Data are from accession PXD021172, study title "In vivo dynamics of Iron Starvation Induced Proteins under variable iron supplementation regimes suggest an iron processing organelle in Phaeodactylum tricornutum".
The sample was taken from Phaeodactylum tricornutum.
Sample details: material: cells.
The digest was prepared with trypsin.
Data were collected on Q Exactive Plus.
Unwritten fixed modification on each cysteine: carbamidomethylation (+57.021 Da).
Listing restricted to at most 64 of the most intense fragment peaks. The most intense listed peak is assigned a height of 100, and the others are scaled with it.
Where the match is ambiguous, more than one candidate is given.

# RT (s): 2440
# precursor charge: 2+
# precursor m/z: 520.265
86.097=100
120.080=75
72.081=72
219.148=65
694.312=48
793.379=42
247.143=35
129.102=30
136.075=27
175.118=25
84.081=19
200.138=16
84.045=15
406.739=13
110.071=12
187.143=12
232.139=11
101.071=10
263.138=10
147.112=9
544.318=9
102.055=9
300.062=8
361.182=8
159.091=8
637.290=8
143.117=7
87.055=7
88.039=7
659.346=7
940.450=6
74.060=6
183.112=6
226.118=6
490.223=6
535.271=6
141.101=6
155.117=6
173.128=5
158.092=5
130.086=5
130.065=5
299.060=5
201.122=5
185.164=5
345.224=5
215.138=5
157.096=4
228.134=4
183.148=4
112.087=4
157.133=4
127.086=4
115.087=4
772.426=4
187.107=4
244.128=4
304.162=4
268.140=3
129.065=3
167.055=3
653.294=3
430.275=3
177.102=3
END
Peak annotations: 175.12 = y1 +R; 232.14 = y2 +G; 361.18 = y3 +E; 490.22 = y4 +E; 637.29 = y5 +F; 694.31 = y6 +G; 793.38 = y7 +V; 940.45 = y8 +F; 247.14 = b2 +VF; 158.09 = y1-NH3; 219.15 = a2; 129.10 = VG-CO internal; 157.10 = VG internal; 304.16 = FVG internal; 72.08 = immonium V; 84.05 = immonium E-H2O; 102.06 = immonium E; 112.09 = immonium R-NH3; 120.08 = immonium F
Assignment: VFVGFEEGR
P(correct): 99%
Modifications: none | Elemental formula: C48H70N12O14 | Monoisotopic mass: 1038.5134 Da | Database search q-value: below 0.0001 | Source protein: Inositol polyphosphate-related phosphatase domain-containing protein (PTTT1_LOCUS26872, A0A8J9X373) | Location: 256-264 | Taxon: Phaeodactylum tricornutum | Order not fixed by the main ion series: none
Apparently also in the isolation window: NIDKWQLDAQGIR (3+, m/z 519.61): 228.13 = b2; 345.22 = y3; 544.32 = y5; 659.35 = y6; 772.43 = y7